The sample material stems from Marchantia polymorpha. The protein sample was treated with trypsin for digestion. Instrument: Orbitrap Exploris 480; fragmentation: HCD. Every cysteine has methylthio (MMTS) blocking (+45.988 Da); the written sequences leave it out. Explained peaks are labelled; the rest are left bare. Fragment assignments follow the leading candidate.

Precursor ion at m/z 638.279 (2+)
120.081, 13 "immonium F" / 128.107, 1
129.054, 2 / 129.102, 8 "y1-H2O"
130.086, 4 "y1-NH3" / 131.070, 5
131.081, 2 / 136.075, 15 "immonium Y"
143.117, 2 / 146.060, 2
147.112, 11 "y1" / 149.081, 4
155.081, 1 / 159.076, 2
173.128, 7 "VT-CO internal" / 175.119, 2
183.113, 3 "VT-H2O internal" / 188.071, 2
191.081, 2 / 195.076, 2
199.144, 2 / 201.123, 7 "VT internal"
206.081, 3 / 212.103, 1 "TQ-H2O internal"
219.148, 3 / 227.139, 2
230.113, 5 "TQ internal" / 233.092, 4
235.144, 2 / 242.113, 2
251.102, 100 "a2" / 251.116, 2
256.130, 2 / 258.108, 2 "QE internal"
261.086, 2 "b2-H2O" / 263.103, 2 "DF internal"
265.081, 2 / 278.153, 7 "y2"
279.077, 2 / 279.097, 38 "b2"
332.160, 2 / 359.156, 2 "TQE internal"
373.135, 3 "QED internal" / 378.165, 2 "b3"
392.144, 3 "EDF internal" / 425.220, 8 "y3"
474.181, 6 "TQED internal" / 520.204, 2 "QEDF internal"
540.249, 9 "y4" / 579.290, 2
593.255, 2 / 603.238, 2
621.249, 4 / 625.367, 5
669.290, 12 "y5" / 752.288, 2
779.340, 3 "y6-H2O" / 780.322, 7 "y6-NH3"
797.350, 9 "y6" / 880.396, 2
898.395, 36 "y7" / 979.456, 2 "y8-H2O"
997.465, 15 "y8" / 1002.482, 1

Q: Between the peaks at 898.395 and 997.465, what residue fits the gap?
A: The difference is 99.070, which corresponds to valine (V), residue mass 99.068.

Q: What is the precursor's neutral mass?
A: Applying (m/z − 1.00728) × 2 yields 1274.543 Da.

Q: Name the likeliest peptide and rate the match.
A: DYVTQEDFMK - confident

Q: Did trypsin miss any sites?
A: Count: 0.

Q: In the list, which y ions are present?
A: y1, y2, y3, y4, y5, y6, y7 and y8.

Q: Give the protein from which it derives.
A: AAA+ ATPase domain-containing protein (AXG93_2550s1050, A0A176VLC5), residues 414 to 423; the same sequence is also encoded elsewhere (other genes: 1).